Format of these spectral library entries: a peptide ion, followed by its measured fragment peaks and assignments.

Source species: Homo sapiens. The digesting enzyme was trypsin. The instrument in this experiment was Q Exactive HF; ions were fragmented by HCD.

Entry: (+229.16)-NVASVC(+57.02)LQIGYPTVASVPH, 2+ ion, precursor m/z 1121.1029
110.0716, 38.3 (imm. H)
116.0708, 3.1
133.0431, 6.3 (imm. C(cam))
136.0757, 12.7 (imm. Y)
138.0549, 12.7
138.0662, 2.9 (y1-H2O)
156.0768, 90.3 (y1)
166.0611, 5.8
168.0654, 3.9
171.1127, 9.4 (VA internal)
181.0971, 19.5 (PT-H2O internal)
191.1290, 3.5
199.1077, 11.9 (PT internal)
204.0867, 4.7
207.1240, 4.3
209.1799, 3.9
230.1701, 13.5 (tag ion)
230.1765, 8.2
235.1189, 100.0 (y2-H2O)
240.1342, 3.3
242.1498, 8.7 (LQ internal)
246.1269, 2.9 (C(+57.02)L-CO internal)
248.1806, 3.2
253.1294, 74.8 (y2)
274.1218, 3.2 (C(+57.02)L internal)
280.1654, 12.8 (PTV-H2O internal)
298.1760, 6.8 (PTV internal)
299.1710, 3.1 (QIG internal)
316.2181, 2.6 (a1)
321.1554, 2.9
341.7085, 5.1
344.2116, 15.2 (b1)
369.2132, 7.0 (PTVA internal)
376.2752, 3.8
385.2238, 9.2
402.1805, 8.7 (C(+57.02)LQ internal)
415.2858, 8.2 (a2)
420.2236, 3.7
430.7291, 6.9
438.2343, 5.4
441.7666, 7.8
443.2809, 17.6 (b2)
487.2720, 4.8
514.3193, 24.1 (b3)
573.3565, 3.6 (a4)
583.3410, 8.4 (b4-H2O)
601.3516, 33.7 (b4)
607.8430, 3.0
672.4255, 8.4 (a5)
682.4099, 14.0 (b5-H2O)
700.4202, 32.5 (b5)
769.4412, 14.6
832.4554, 11.2 (a6)
860.4506, 51.8 (b6)
882.5253, 7.2
945.5394, 5.4 (a7)
973.5349, 26.9 (b7)
990.5617, 10.4
1073.6019, 6.1 (a8)
1101.5938, 42.2 (b8)
1214.6776, 9.7 (b9)
1271.7002, 16.9 (b10)
1406.7676, 5.2 (a11)
1434.7617, 5.5 (b11)
ID confidence: very high, 99%

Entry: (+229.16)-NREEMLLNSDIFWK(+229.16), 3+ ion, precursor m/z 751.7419
110.0716, 40.1
120.0810, 54.1 (imm. F)
136.0757, 40.7
159.0917, 20.7 (imm. W)
173.1497, 7.1
175.0867, 7.3
175.1190, 12.5
176.1597, 6.2
176.1661, 6.5
183.1129, 9.1
188.1597, 8.1
201.1233, 9.6
202.0822, 8.1 (NS internal)
208.0618, 18.5
212.1029, 9.2
228.1344, 6.2 (LN internal)
230.1703, 97.4 (tag ion)
230.1766, 41.9
248.1806, 19.7
248.1872, 54.2
315.2595, 6.4
329.2382, 7.7
343.2533, 8.6
345.2051, 8.2
365.7064, 11.2
376.2757, 100.0 (y1)
379.7034, 31.5 (b4²⁺)
384.2967, 31.1
427.7270, 7.8
431.2259, 14.8
445.2236, 28.9 (b5²⁺)
473.3292, 6.4
474.2463, 7.9
487.7684, 30.9
490.3190, 6.5
497.3806, 7.4
501.7655, 26.4 (b6²⁺)
505.3180, 10.4
544.3110, 6.7
558.3075, 15.4 (b7²⁺)
562.3552, 64.0 (y2)
574.3000, 12.4
603.2892, 10.1
615.3286, 21.8 (b8²⁺)
638.8205, 11.3
707.3527, 7.6 (b10-H2O²⁺)
707.8459, 13.4 (b10-NH3²⁺)
709.4233, 43.6 (y3)
716.3582, 72.2 (b10²⁺)
732.3318, 6.8
741.3732, 22.7 (b4-NH3)
758.3994, 9.4 (b4)
799.4899, 8.6
809.4053, 16.8
822.5066, 13.9 (y4)
847.3590, 9.9
872.4133, 19.1 (b5-NH3)
889.4395, 15.1 (b5)
910.5212, 6.8
974.5298, 15.8 (a6)
985.4974, 14.0 (b6-NH3)
1002.5216, 14.8 (b6)
1087.6090, 6.9
1431.7080, 17.5 (b10)
ID confidence: very high, 99%

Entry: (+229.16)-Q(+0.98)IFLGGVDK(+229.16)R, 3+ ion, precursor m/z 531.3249
110.0716, 55.8
112.0873, 4.4 (imm. R-NH3)
116.0709, 6.0
120.0811, 48.4 (imm. F)
136.0758, 27.5
158.0924, 6.4 (y1-NH3)
159.0917, 4.8
167.0816, 5.5
172.0605, 4.3
173.1498, 7.1
175.1190, 28.7 (y1)
176.1598, 4.8
186.1530, 4.7
188.1598, 6.5
201.0870, 4.2
202.0839, 4.0
230.1704, 100.0 (tag ion)
230.1766, 19.0
248.1807, 24.6
248.1873, 6.1
266.6921, 48.9 (y2²⁺)
273.2121, 4.7
288.2030, 4.0
301.1297, 4.4
315.2590, 13.0
331.2177, 10.5 (a1)
343.2540, 34.4
345.1967, 5.9
359.2126, 30.5 (b1)
374.2511, 8.9
376.2756, 36.4
384.2970, 16.1
385.7295, 4.2
444.3018, 9.3 (a2)
467.3343, 6.1
472.2969, 25.6 (b2)
473.2924, 12.0
473.3289, 8.5
478.3223, 5.0
483.3641, 4.1
487.3069, 5.6 (y7²⁺)
503.2665, 4.8
506.3179, 25.6
515.3504, 5.6 (y2-NH3)
523.3442, 12.4
548.3132, 4.0
562.3555, 22.6
572.3614, 12.5 (VDK(+229.16) internal)
591.3718, 5.1 (a3)
604.3146, 4.4
619.3658, 26.5 (b3)
630.4330, 4.2
633.3926, 25.1
634.3746, 7.5
717.4175, 4.6
717.9189, 6.9
732.4494, 5.2 (b4)
770.4507, 4.7
786.4580, 4.9
843.4811, 8.8 (y6-NH3)
846.4916, 6.8 (b6)
860.5137, 6.6 (y6)
1060.5874, 7.2 (b8)
1277.7073, 6.2
ID confidence: very high, 99%